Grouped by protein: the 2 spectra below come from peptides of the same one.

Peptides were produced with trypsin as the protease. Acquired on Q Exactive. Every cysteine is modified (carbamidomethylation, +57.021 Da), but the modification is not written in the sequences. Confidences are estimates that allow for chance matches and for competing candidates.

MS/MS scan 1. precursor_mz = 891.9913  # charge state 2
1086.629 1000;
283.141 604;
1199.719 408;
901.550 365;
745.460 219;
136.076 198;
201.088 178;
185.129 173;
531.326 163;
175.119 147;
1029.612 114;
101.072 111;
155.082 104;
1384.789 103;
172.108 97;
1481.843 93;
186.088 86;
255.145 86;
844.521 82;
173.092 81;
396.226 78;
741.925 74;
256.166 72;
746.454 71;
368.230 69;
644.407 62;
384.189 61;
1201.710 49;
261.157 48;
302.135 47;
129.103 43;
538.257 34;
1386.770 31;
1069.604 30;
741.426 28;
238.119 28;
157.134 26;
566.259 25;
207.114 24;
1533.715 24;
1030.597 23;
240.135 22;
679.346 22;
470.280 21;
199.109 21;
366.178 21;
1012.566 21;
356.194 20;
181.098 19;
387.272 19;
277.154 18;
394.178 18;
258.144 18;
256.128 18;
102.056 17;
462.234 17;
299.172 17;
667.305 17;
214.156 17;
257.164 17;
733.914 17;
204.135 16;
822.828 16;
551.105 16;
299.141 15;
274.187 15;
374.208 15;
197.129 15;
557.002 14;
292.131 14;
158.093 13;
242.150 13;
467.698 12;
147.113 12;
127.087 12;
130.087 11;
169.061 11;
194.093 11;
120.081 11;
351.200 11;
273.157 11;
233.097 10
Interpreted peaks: y1 175.119; y2 274.187; y3 387.272; y5 531.326; y6 644.407; y7 745.460; y8 844.521; y9 901.550; y10 1029.612; y11 1086.629; y12 1199.719; y14 1384.789; y15 1481.843; y15++ 741.426; b2 201.088; b3 302.135; y1-NH3 158.093; y2-NH3 257.164; y11-NH3 1069.604; b6-H2O 566.259; b7-H2O 679.346; a2 173.092; internal-PG-CO 127.087; internal-PG 155.082; internal-TP-H2O 181.098; internal-GQ 186.088; internal-TP 199.109; internal-QI-CO 214.156; internal-TPG-H2O 238.119; internal-GVT-H2O 240.135; internal-QI 242.150; internal-TPG 256.128; internal-GVT 258.144; internal-PGQ 283.141; internal-GQI 299.172; internal-GQIG 356.194; internal-TPGQ 384.189; internal-PGQI 396.226; imm(Q) 101.072; imm(E) 102.056
Best hit: AETPGQIGQGVTIGSIVR
How sure: 99%

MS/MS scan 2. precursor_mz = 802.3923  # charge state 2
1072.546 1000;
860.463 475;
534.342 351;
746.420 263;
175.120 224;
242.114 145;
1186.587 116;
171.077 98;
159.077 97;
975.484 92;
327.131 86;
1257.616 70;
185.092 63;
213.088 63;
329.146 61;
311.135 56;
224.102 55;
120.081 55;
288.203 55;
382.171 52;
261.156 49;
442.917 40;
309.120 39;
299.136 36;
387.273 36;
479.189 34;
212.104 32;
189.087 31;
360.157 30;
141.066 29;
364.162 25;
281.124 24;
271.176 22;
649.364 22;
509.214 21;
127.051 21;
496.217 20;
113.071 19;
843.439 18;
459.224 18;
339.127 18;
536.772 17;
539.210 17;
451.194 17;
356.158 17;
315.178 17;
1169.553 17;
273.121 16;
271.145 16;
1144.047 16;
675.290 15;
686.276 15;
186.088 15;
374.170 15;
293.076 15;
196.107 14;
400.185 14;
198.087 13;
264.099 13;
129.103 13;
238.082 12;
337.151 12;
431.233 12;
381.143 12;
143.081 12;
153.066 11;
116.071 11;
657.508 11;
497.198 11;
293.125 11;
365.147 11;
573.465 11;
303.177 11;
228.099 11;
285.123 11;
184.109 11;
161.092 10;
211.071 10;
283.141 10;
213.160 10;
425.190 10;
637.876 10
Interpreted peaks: y1 175.120; y2 288.203; y3 387.273; y4 534.342; y5 649.364; y6 746.420; y7 860.463; y8 975.484; y9 1072.546; y9++ 536.772; y10 1186.587; y11 1257.616; b2 159.077; y2-NH3 271.176; y7-NH3 843.439; y10-NH3 1169.553; b2-H2O 141.066; b3-H2O 242.114; b4-H2O 329.146; b5-H2O 400.185; internal-TS-CO 161.092; internal-TS-H2O 171.077; internal-NP-CO 184.109; internal-PD-CO 185.092; internal-AN 186.088; internal-TS 189.087; internal-NP 212.104; internal-PD 213.088; internal-VI 213.160; internal-SAN 273.121; internal-ANP 283.141; internal-NPD 327.131; internal-PDF 360.157; internal-TSAN 374.170; internal-PDFV 459.224; internal-PDNPD 539.210; internal-PDNPDF 686.276; imm(F) 120.081
Best hit: GTTSANPDNPDFVIR
How sure: 99%

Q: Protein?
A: Flagellar hook-associated protein 1 (flgK, A0A0B7GSY7, Treponema phagedenis).

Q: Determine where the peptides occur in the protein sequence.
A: AETPGQIGQGVTIGSIVR (57-74), GTTSANPDNPDFVIR (424-438).

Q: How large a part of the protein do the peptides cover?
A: 33/625 residues (5%).